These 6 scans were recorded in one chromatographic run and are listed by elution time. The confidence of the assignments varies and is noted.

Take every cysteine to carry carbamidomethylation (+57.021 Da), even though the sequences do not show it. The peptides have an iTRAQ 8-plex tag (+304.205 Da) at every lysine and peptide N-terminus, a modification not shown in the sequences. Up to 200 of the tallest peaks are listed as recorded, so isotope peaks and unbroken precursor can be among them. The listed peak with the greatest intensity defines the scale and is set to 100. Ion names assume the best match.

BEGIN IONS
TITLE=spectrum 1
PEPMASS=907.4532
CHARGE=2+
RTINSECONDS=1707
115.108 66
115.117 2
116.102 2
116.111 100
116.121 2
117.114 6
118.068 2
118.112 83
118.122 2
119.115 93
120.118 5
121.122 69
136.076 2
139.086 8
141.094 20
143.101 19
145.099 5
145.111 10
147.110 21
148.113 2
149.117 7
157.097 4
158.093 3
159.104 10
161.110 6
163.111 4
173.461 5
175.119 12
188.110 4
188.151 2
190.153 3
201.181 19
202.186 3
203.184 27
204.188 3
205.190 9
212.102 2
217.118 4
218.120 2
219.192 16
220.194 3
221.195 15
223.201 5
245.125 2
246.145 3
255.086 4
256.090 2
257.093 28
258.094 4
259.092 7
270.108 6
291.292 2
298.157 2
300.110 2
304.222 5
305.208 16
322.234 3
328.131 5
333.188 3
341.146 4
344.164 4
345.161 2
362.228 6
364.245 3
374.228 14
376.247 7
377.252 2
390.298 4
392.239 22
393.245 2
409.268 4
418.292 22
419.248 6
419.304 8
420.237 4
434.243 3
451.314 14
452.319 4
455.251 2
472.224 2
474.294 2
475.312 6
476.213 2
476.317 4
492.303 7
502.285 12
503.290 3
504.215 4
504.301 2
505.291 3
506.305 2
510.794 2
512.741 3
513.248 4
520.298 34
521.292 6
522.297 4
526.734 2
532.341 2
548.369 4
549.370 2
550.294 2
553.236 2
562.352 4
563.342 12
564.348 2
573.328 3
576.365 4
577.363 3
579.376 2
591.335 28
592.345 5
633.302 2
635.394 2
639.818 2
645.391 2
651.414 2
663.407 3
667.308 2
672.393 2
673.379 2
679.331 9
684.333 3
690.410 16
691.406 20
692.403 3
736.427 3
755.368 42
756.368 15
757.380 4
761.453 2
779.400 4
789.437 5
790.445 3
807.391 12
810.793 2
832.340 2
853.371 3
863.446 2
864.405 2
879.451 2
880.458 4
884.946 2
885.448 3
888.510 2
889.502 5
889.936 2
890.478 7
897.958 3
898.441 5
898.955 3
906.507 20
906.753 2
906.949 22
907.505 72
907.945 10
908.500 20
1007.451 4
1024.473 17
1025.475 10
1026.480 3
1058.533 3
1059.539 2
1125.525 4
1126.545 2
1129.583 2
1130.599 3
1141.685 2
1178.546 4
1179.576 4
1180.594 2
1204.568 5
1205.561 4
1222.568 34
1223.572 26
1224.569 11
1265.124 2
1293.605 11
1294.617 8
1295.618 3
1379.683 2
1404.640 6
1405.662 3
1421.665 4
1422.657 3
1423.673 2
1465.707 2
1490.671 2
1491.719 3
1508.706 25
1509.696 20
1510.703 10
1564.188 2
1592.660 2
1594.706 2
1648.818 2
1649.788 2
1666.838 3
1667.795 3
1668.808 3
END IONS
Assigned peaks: 175.119 (y1 +R); 333.188 (y3 +AS); 434.243 (y4 +T); 684.333 (y6 +YS); 755.368 (y7 +A); 1024.473 (y10 +PGD); 512.741 (y10^2); 1125.525 (y11 +T); 1222.568 (y12 +P); 1293.605 (y13 +A); 1421.665 (y14 +Q); 392.239 (b1 +S); 520.298 (b2 +Q); 591.335 (b3 +A); 789.437 (b5 +PT); 1058.533 (b8 +PGD); 1129.583 (b9 +A); 1379.683 (b11 +YS); 158.093 (y1-NH3); 245.125 (y2-NH3); 667.308 (y6-NH3); 853.371 (y8-NH3); 1007.451 (y10-NH3); 1204.568 (y12-H2O); 1404.640 (y14-NH3); 502.285 (b2-H2O); 573.328 (b3-H2O); 364.245 (a1); 492.303 (a2); 563.342 (a3); 897.958 (prec-H2O^2); 898.441 (prec-NH3^2); 906.949 (prec^2); 270.108 (internal-PGD); 341.146 (internal-PGDA); 136.076 (imm. Y); 115.108 (tag reporter); 115.117 (tag reporter); 116.102 (tag reporter); 116.111 (tag reporter); 116.121 (tag reporter); 117.114 (tag reporter); 118.112 (tag reporter); 118.122 (tag reporter); 119.115 (tag reporter); 120.118 (tag reporter); 121.122 (tag reporter); 393.245 (b1 isotope); 503.290 (b2-H2O isotope); 513.248 (y10^2 isotope); 564.348 (a3 isotope); 756.368 (y7 isotope); 790.445 (b5 isotope); 1025.475 (y10 isotope); 1026.480 (y10 2nd isotope); 1059.539 (b8 isotope); 1223.572 (y12 isotope); 1224.569 (y12 2nd isotope); 1294.617 (y13 isotope); 1295.618 (y13 2nd isotope); 1422.657 (y14 isotope)
Possible sequences:
#1 SQAPTPGDAYSTASR isolated at M+1 (0.99)
Share of listed intensity explained: 50% | Measured neutral mass: 1812.892 Da (M+1 peak) | Residues the ladder does not order: P6-D8, Y10-S11, A13-S14

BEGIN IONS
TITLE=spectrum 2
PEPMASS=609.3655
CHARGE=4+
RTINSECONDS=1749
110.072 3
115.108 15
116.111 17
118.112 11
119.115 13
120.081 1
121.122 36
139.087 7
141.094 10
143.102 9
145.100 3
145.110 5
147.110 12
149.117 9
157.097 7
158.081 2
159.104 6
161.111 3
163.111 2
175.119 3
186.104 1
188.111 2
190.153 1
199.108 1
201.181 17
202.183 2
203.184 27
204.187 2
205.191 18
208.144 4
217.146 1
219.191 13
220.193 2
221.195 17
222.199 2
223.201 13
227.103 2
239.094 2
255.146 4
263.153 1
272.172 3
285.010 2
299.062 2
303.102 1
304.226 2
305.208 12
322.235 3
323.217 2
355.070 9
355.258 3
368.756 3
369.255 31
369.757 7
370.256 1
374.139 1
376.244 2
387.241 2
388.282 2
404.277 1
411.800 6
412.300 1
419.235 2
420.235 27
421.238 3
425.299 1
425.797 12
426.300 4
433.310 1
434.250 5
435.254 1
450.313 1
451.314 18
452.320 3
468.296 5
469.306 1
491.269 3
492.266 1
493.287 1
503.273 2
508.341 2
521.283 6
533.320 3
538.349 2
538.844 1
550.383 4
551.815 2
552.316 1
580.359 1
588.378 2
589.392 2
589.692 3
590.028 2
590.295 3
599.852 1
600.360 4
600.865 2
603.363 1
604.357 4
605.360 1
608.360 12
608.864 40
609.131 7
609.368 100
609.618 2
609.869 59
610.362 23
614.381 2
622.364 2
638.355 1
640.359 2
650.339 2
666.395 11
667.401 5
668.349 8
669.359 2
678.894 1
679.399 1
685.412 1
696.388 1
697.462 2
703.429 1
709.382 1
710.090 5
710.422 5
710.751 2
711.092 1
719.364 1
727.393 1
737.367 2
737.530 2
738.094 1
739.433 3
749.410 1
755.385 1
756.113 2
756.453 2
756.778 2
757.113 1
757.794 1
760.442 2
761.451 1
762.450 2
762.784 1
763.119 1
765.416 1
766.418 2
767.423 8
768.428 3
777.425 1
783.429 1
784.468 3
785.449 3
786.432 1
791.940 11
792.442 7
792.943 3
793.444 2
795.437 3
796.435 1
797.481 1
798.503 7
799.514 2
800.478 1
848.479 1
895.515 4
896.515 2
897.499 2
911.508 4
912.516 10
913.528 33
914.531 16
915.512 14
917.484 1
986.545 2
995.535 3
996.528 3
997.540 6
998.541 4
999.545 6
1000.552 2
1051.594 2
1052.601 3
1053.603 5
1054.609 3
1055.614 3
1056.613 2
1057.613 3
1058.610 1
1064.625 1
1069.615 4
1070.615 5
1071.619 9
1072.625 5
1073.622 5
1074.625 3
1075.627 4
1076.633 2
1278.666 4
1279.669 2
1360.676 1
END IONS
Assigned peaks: 175.119 (y1 +R); 272.172 (y2 +P); 468.296 (y4 +PV); 666.395 (y6 +PT); 795.437 (y7 +E); 614.381 (y8^2 +K); 678.894 (y9^2 +E); 791.940 (y11^2 +PE); 848.479 (y12^2 +I); 369.255 (b1^2 +K); 425.797 (b2^2 +I); 538.844 (b4^2 +PE); 603.363 (b5^2 +E); 589.692 (b7^3 +KE); 255.146 (y2-NH3); 777.425 (y7-H2O); 783.429 (y11-NH3^2); 604.357 (prec-H2O^4); 115.108 (tag reporter); 116.111 (tag reporter); 118.112 (tag reporter); 119.115 (tag reporter); 121.122 (tag reporter); 369.757 (b1^2 isotope); 370.256 (b1^2 2nd isotope); 426.300 (b2^2 isotope); 590.028 (b7^3 isotope); 667.401 (y6 isotope); 679.399 (y9^2 isotope); 792.442 (y11^2 isotope); 792.943 (y11^2 2nd isotope); 793.444 (y11^2 3rd isotope); 796.435 (y7 isotope)
Possible sequences:
#1 KIPEEKEPTPVPR isolated at M+2 (0.99)
Share of listed intensity explained: 20% | Measured neutral mass: 2433.433 Da (M+2 peak) | Residues the ladder does not order: P3-E4, P8-T9, P10-V11

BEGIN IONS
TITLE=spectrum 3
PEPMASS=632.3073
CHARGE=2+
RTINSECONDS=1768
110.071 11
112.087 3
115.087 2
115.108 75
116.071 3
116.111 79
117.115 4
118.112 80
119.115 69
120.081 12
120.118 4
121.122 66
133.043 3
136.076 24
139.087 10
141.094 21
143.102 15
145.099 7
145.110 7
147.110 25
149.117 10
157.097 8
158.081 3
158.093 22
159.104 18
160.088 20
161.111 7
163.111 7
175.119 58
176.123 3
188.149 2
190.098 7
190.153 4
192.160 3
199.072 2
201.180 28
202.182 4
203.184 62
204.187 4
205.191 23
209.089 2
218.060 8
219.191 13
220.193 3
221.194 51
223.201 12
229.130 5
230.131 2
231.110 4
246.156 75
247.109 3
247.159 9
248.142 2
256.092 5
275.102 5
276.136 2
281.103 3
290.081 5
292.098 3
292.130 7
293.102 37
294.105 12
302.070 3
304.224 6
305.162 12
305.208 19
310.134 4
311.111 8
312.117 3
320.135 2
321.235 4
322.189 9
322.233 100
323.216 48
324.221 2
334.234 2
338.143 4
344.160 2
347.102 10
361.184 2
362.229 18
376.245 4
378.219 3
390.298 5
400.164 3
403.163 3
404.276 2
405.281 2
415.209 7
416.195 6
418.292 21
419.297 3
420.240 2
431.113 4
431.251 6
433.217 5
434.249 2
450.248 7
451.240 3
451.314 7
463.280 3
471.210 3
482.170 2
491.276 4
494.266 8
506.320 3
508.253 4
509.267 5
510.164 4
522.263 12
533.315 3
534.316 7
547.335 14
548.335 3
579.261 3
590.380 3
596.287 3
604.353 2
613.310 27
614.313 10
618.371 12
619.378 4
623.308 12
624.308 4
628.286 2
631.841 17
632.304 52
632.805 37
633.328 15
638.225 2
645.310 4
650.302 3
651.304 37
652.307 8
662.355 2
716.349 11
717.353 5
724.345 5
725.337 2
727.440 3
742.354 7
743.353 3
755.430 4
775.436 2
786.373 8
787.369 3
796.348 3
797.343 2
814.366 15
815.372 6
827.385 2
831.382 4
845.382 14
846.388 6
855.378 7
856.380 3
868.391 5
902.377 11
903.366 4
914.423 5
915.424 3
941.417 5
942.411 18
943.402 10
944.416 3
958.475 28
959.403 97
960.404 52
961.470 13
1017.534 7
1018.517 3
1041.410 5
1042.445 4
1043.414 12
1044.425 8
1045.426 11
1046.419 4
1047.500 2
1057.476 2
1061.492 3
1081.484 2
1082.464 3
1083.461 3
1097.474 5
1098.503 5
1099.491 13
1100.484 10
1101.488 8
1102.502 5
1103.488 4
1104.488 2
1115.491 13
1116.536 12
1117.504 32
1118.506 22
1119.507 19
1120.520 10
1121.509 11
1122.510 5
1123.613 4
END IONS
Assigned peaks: 175.119 (y1 +R); 322.189 (y2 +F); 450.248 (y3 +Q); 613.310 (y4 +Y); 742.354 (y5 +E); 902.377 (y6 +C); 362.229 (b1 +G); 522.263 (b2 +C); 651.304 (b3 +E); 814.366 (b4 +Y); 942.411 (b5 +Q); 158.093 (y1-NH3); 305.162 (y2-NH3); 433.217 (y3-NH3); 596.287 (y4-NH3); 724.345 (y5-H2O); 796.348 (b4-H2O); 334.234 (a1); 494.266 (a2); 786.373 (a4); 623.308 (prec-H2O^2); 632.304 (prec^2); 112.087 (imm. R-NH3); 133.043 (imm. C(cam)); 136.076 (imm. Y); 115.108 (tag reporter); 116.111 (tag reporter); 117.115 (tag reporter); 118.112 (tag reporter); 119.115 (tag reporter); 120.118 (tag reporter); 121.122 (tag reporter); 176.123 (y1 isotope); 614.313 (y4 isotope); 632.805 (prec^2 isotope); 652.307 (b3 isotope); 743.353 (y5 isotope); 815.372 (b4 isotope)
Possible sequences:
#1 GCEYQFR (0.99)
Share of listed intensity explained: 34% | Measured neutral mass: 1262.600 Da | Peptide ends: one end was not made by the enzyme | Residues the ladder does not order: none

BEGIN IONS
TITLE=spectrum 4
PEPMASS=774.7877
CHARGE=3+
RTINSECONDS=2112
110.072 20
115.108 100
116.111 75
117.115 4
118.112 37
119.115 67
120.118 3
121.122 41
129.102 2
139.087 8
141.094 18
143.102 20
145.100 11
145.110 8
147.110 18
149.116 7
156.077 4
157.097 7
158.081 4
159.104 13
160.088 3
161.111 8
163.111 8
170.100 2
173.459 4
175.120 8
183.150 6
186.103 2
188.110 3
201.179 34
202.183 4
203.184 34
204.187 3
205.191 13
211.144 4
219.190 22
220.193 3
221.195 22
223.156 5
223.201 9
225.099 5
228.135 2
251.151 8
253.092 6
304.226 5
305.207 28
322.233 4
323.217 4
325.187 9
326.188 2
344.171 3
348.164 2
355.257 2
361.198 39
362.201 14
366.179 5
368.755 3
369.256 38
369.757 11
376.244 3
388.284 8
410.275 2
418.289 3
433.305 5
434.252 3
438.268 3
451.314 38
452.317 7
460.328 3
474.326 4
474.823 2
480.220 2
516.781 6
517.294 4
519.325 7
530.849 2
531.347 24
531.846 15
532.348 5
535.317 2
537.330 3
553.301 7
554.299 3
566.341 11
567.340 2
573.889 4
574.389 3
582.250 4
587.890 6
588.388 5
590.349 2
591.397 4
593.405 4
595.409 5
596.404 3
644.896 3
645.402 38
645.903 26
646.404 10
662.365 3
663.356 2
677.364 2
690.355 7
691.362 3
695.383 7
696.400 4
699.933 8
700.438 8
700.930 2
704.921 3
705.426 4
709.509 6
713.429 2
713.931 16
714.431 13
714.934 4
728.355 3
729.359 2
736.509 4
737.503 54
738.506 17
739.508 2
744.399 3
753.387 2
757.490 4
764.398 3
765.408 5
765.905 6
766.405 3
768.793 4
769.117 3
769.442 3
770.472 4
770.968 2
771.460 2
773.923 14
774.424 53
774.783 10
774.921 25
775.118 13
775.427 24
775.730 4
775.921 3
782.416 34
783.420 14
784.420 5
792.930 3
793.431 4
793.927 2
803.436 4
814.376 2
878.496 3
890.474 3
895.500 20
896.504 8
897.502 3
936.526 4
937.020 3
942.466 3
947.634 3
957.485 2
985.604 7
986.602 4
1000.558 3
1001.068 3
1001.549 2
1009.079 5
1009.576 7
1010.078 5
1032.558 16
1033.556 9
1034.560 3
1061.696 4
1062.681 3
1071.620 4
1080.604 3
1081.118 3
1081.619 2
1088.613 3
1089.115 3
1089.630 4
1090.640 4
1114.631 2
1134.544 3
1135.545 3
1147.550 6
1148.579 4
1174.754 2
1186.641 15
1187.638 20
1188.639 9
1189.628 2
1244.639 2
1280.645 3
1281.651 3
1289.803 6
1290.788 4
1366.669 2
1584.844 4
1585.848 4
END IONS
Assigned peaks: 451.314 (y1 +K); 566.341 (y2 +D); 695.383 (y3 +E); 782.416 (y4 +S); 895.500 (y5 +L); 1032.558 (y6 +H); 516.781 (y6^2); 744.399 (y10^2); 1584.844 (y11 +P); 792.930 (y11^2); 737.503 (b1 +K); 369.256 (b1^2); 474.326 (b3^2 +PL); 1061.696 (b4 +N); 531.347 (b4^2); 587.890 (b5^2 +I); 1289.803 (b6 +D); 645.402 (b6^2); 713.931 (b7^2 +H); 770.472 (b8^2 +L); 433.305 (y1-H2O); 764.398 (y4-H2O); 704.921 (b7-H2O^2); 709.509 (a1); 325.187 (internal-PLN); 438.268 (internal-PLNI); 480.220 (internal-NIDH); 690.355 (internal-PLNIDH); 110.072 (imm. H); 115.108 (tag reporter); 116.111 (tag reporter); 117.115 (tag reporter); 118.112 (tag reporter); 119.115 (tag reporter); 120.118 (tag reporter); 121.122 (tag reporter); 326.188 (internal-PLN isotope); 369.757 (b1^2 isotope); 452.317 (y1 isotope); 474.823 (b3^2 isotope); 531.846 (b4^2 isotope); 532.348 (b4^2 2nd isotope); 567.340 (y2 isotope); 588.388 (b5^2 isotope); 645.903 (b6^2 isotope); 646.404 (b6^2 2nd isotope); 691.362 (internal-PLNIDH isotope); 705.426 (b7-H2O^2 isotope); 714.431 (b7^2 isotope); 714.934 (b7^2 2nd isotope); 738.506 (b1 isotope); 739.508 (b1 2nd isotope); 765.408 (y4-H2O isotope); 766.405 (y4-H2O 2nd isotope); 770.968 (b8^2 isotope); 783.420 (y4 isotope); 784.420 (y4 2nd isotope); 793.431 (y11^2 isotope); 793.927 (y11^2 2nd isotope); 896.504 (y5 isotope); 897.502 (y5 2nd isotope); 1033.556 (y6 isotope); 1034.560 (y6 2nd isotope); 1585.848 (y11 isotope)
Possible sequences:
#1 KPLNIDHLSEDK isolated at M+1 (0.99)
Share of listed intensity explained: 50% | Measured neutral mass: 2321.341 Da (M+1 peak) | Residues the ladder does not order: none

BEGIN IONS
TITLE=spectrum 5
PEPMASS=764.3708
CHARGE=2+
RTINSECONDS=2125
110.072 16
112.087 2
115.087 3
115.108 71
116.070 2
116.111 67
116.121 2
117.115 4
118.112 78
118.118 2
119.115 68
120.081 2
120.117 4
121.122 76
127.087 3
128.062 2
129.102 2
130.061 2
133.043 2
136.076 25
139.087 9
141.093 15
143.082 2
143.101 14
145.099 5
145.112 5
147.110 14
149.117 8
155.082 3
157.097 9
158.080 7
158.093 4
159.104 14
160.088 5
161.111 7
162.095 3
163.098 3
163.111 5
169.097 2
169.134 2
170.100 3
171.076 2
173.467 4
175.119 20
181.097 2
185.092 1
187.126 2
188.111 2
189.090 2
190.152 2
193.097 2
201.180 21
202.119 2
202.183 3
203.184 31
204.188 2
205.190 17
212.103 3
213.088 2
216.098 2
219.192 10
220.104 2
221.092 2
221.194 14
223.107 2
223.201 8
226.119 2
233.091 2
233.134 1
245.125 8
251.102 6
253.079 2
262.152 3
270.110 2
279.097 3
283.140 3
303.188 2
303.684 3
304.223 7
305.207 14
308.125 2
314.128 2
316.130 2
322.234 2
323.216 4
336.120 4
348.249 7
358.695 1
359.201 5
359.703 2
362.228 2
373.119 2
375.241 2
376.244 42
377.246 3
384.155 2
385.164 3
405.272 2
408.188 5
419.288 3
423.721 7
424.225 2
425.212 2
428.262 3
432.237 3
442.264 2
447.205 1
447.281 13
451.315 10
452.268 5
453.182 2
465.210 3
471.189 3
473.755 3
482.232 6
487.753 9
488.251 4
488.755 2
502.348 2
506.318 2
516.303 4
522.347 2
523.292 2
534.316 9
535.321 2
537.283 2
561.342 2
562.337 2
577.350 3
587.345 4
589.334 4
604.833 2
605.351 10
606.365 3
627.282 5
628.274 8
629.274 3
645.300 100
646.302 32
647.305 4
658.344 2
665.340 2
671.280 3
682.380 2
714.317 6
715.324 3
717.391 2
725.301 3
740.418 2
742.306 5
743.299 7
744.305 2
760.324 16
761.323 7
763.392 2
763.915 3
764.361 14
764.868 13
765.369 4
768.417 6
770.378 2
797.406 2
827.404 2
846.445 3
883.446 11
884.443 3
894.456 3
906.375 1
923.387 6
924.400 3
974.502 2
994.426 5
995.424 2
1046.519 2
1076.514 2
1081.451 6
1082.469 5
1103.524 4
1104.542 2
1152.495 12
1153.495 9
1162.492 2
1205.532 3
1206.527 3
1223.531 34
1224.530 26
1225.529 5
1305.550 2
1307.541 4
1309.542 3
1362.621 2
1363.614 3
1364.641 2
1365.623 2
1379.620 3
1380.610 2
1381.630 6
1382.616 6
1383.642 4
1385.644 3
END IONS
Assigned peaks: 175.119 (y1 +R); 262.152 (y2 +S); 425.212 (y3 +Y); 482.232 (y4 +G); 645.300 (y5 +Y); 760.324 (y6 +N[Deamidated]); 923.387 (y7 +Y); 994.426 (y8 +A); 1081.451 (y9 +S); 1152.495 (y10 +A); 376.244 (b1 +A); 447.281 (b2 +A); 534.316 (b3 +S); 605.351 (b4 +A); 768.417 (b5 +Y); 883.446 (b6 +N[Deamidated]); 1046.519 (b7 +Y); 1103.524 (b8 +G); 158.093 (y1-NH3); 245.125 (y2-NH3); 408.188 (y3-NH3); 465.210 (y4-NH3); 627.282 (y5-H2O); 628.274 (y5-NH3); 742.306 (y6-H2O); 743.299 (y6-NH3); 906.375 (y7-NH3); 516.303 (b3-H2O); 587.345 (b4-H2O); 348.249 (a1); 419.288 (a2); 506.318 (a3); 740.418 (a5); 193.097 (internal-YG-CO); 221.092 (internal-YG); 223.107 (internal-YS-CO); 233.091 (internal-YS-H2O); 251.102 (internal-YS); 279.097 (internal-YN[Deamidated]); 308.125 (internal-GYS); 336.120 (internal-N[Deamidated]YG); 384.155 (internal-YGY); 471.189 (internal-YGYS); 112.087 (imm. R-NH3); 136.076 (imm. Y); 115.108 (tag reporter); 116.111 (tag reporter); 116.121 (tag reporter); 117.115 (tag reporter); 118.112 (tag reporter); 118.118 (tag reporter); 119.115 (tag reporter); 120.117 (tag reporter); 121.122 (tag reporter); 377.246 (b1 isotope); 535.321 (b3 isotope); 629.274 (y5-NH3 isotope); 646.302 (y5 isotope); 647.305 (y5 2nd isotope); 744.305 (y6-NH3 isotope); 761.323 (y6 isotope); 884.443 (b6 isotope); 995.424 (y8 isotope); 1153.495 (y10 isotope)
Possible sequences:
#1 AASAYN[Deamidated]YGYSR (0.99)
Share of listed intensity explained: 57% | Measured neutral mass: 1526.727 Da | Residues the ladder does not order: none

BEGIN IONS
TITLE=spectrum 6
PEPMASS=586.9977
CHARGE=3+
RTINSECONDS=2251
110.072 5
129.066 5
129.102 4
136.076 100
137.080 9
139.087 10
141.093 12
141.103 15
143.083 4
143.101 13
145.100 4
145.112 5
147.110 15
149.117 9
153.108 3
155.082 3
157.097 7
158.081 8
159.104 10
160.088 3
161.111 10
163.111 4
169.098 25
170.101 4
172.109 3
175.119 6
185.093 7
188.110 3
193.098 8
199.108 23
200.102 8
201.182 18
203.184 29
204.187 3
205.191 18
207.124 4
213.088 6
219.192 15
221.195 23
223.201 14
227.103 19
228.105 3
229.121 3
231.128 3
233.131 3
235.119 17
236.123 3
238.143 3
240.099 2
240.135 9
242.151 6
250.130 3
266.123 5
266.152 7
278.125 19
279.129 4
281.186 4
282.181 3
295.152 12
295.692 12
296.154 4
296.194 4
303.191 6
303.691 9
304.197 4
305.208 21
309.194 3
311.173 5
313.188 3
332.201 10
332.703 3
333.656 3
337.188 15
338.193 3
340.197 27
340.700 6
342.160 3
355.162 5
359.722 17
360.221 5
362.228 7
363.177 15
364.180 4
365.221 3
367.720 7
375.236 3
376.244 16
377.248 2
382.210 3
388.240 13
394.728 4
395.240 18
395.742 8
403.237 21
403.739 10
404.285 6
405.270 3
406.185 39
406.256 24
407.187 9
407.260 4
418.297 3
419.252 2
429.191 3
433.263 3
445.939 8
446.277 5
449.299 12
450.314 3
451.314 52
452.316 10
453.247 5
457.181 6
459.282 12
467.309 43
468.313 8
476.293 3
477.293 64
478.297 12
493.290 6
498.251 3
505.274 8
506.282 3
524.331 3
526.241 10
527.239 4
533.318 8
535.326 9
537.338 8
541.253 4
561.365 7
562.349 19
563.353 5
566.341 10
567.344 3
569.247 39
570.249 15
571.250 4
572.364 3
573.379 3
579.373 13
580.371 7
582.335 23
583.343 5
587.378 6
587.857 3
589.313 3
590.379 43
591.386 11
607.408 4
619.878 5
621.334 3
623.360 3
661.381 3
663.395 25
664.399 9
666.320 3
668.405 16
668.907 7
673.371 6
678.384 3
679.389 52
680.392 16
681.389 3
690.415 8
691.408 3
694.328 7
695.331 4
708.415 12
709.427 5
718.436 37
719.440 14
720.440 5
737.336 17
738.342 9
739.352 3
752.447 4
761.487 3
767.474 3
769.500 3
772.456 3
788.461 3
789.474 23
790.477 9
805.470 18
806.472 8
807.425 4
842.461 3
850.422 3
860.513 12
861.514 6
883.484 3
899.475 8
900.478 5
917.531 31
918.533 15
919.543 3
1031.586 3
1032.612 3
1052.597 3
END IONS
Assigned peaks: 451.314 (y1 +K); 566.341 (y2 +D); 679.389 (y3 +P[Oxidation]); 340.197 (y3^2); 842.461 (y4 +Y); 899.475 (y5 +G); 406.256 (b1 +T); 477.293 (b2 +A); 590.379 (b3 +I); 718.436 (b4 +Q); 789.474 (b5 +A); 860.513 (b6 +A); 917.531 (b7 +G); 661.381 (y3-H2O); 459.282 (b2-H2O); 572.364 (b3-H2O); 772.456 (b5-NH3); 449.299 (a2); 200.102 (internal-AAG); 313.188 (internal-AIQ); 136.076 (imm. Y); 137.080 (imm. Y isotope); 340.700 (y3^2 isotope); 407.260 (b1 isotope); 452.316 (y1 isotope); 478.297 (b2 isotope); 567.344 (y2 isotope); 591.386 (b3 isotope); 680.392 (y3 isotope); 719.440 (b4 isotope); 720.440 (b4 2nd isotope); 790.477 (b5 isotope); 861.514 (b6 isotope); 900.478 (y5 isotope); 918.533 (b7 isotope); 919.543 (b7 2nd isotope)
Possible sequences:
#1 TAIQAAGYP[Oxidation]DK (0.70)
Measured neutral mass: 1757.971 Da

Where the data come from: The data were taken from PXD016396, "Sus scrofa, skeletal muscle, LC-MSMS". This one is from Sus scrofa domesticus. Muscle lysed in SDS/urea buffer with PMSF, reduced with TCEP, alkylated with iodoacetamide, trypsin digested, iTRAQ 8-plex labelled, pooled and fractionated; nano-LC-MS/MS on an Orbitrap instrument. Experimental condition: run type: fraction series; strain: Duroc x Landrace x Large White crossbred; material: longissimus dorsi skeletal muscle; multiplexed diets: control (1.31% lysine), lysine deficiency (0.83% lysine), lysine rescue, pooled reference; fraction: 10. The protease here was trypsin. The measurements used Orbitrap Fusion as the mass spectrometer and HCD for fragmentation.